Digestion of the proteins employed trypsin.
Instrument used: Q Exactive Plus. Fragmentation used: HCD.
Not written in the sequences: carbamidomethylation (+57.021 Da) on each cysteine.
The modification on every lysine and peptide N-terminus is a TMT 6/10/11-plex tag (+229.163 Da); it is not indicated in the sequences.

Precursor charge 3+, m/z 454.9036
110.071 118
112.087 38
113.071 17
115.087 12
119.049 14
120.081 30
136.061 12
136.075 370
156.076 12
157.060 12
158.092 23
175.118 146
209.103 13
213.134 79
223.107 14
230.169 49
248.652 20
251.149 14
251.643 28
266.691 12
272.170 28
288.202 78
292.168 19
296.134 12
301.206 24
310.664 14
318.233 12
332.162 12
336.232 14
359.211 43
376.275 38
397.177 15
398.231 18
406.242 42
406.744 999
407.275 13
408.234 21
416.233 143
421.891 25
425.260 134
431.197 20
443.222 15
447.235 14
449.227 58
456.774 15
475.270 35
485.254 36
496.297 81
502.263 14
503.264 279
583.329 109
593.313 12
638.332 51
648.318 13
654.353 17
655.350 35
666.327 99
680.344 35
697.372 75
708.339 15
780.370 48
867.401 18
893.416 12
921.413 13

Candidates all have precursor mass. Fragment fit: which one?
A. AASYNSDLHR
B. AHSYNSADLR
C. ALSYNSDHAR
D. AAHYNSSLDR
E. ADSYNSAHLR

Chosen: E (ADSYNSAHLR). For the b and y ions, the match counts are 4 for A, 3 for B, 2 for C, 2 for D and 15 for E.

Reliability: 99%
Fragment ions: [(110.071, "Imm-H"), (112.087, "Imm-R-NH3"), (136.075, "Imm-Y"), (158.092, "y_1-NH3"), (175.118, "y_1"), (209.103, "AH internal"), (213.134, "y_3++"), (230.169, "whole tag"), (248.652, "y_4++"), (251.149, "HL internal"), (288.202, "y_2"), (292.168, "y_5++"), (296.134, "SAH internal"), (301.206, "b_1"), (408.234, "y_3-NH3"), (416.233, "b_2"), (425.260, "y_3"), (449.227, "p-NH3+++"), (475.270, "a_3"), (485.254, "b_3-H2O"), (496.297, "y_4"), (503.264, "b_3"), (583.329, "y_5"), (638.332, "a_4"), (648.318, "b_4-H2O"), (666.327, "b_4"), (680.344, "y_6-NH3"), (697.372, "y_6"), (780.370, "b_5"), (867.401, "b_6"), (921.413, "b_7-NH3")]